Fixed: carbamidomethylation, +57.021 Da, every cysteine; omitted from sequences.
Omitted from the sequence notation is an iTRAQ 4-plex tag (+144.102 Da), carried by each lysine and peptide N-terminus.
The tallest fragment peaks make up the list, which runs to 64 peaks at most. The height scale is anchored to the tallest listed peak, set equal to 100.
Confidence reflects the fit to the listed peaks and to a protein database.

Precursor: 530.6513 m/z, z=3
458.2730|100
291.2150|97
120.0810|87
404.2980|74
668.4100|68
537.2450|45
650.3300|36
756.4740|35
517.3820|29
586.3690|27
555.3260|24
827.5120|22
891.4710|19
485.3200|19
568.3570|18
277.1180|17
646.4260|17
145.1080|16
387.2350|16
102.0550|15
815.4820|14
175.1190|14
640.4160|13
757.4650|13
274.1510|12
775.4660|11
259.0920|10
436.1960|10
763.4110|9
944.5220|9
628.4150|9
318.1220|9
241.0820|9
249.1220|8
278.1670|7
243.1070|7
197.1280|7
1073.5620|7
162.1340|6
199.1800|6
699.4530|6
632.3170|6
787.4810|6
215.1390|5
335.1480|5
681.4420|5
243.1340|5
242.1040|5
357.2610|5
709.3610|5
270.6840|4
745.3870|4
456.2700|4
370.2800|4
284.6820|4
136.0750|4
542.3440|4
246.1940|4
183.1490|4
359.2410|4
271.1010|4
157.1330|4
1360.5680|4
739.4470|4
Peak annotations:
y_1: 291.2150
y_2: 404.2980
y_3: 517.3820
y_4: 646.4260
y_5: 775.4660
b_1: 274.1510
b_2: 387.2350
b_3: 458.2730
b_4: 555.3260
b_5: 668.4100
b_6: 815.4820
b_7: 944.5220
b_8: 1073.5620
y_4-H2O: 628.4150
a_2: 359.2410
a_5: 640.4160
a_6: 787.4810
EL-CO internal: 215.1390
EE-H2O internal: 241.0820
EL internal: 243.1340
FE-CO internal: 249.1220
EE internal: 259.0920
FE internal: 277.1180
imm. E: 102.0550
imm. F: 120.0810
tag ion: 145.1080
Best match: ELAPLFEELIK
Estimated confidence: 99%
Modified residues: only the fixed ones | Chemical formula: C70[13C]6H124N14[15N]2O20 | Theoretical neutral mass: 1588.9320 Da | Share of listed intensity explained: 63% | Bonds covered: 10 of 10 | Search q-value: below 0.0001 | Protein match: Ragulator complex protein LAMTOR3 (Lamtor3, O88653) | Residues: 109-119 | Residues whose order the peaks leave open: none

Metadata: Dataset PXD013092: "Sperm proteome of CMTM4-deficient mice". The material is from Mus musculus. Conditions of this sample: material: sperm; itraq mix: Cmtm4 knockout and wild type. Digest: trypsin. Data acquired on Q Exactive.